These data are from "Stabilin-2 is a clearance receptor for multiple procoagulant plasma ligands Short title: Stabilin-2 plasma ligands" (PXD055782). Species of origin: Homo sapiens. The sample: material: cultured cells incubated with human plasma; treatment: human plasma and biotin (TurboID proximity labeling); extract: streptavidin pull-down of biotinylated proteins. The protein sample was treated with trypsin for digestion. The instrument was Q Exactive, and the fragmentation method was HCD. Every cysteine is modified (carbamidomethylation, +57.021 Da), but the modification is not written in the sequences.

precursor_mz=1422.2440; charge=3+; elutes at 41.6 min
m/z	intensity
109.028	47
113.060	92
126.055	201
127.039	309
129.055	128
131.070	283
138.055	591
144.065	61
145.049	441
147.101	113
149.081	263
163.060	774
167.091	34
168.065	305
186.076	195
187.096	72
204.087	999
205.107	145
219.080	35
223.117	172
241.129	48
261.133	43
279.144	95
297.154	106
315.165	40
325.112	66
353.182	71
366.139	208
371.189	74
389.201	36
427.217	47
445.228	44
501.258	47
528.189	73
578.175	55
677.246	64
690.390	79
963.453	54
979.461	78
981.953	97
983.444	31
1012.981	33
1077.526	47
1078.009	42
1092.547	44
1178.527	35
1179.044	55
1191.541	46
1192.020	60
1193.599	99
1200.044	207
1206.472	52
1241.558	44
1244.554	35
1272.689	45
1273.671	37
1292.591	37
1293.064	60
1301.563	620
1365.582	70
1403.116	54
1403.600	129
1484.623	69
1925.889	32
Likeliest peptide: DMSDEVGCVN(+1864.63)VTLCEGPNKFK at M+1
Probability: 90%
Modifications: an N-glycan of composition HexNAc2Hex9 on N10 | Elemental formula: C169H275N29O91S3 | Backbone bonds with an ion: 6 of 20 | Protein: Low-density lipoprotein receptor (LDLR, P01130) | Precursor neutral mass: 4263.710 Da (M+1 peak)
Fragment ions: 138.055 oxonium HexNAc fragment | 144.065 oxonium HexNAc fragment | 168.065 oxonium HexNAc-2H2O | 186.076 oxonium HexNAc-H2O | 204.087 oxonium HexNAc | 219.080 a2 | 297.154 int(NVT-H2O) | 315.165 int(NVT) | 366.139 oxonium HexHexNAc | 528.189 oxonium Hex2HexNAc | 578.175 b5 | 677.246 b6 | 690.390 y6 | 979.461 y8 | 1092.547 y9 | 1193.599 y10 | 1200.044 Y0(2+) | 1206.472 b11 | 1301.563 Y1(2+) | 1403.116 Y2(2+)